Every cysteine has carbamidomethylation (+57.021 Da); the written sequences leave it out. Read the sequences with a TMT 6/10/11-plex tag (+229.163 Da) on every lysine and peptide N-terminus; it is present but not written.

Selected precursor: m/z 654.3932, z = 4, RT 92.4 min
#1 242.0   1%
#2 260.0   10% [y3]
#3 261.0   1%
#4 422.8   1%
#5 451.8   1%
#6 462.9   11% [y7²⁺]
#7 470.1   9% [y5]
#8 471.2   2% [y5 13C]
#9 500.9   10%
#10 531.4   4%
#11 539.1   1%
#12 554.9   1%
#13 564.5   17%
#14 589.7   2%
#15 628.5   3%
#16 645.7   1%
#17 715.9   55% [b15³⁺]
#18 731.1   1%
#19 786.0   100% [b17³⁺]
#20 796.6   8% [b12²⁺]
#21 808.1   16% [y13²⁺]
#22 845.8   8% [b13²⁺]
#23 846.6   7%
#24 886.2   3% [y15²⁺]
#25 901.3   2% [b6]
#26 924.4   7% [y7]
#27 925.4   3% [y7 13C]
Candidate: LCDLLGVPRPQLVPKPIPGS
Certainty: very likely
Close rivals: none
Mods: only the fixed ones
Formula: C114[13C]8H206N28[15N]2O30S
Error: -0.3 ppm
Share of listed intensity explained: 82%
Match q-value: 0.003
Organism: Mus musculus

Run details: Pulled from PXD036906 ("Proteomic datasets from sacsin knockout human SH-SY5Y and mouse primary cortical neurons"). The sample comes from Mus musculus. The digesting enzyme was trypsin. Fragment ions were generated by CID. MS2 resolution: low (0.5 m/z tolerance).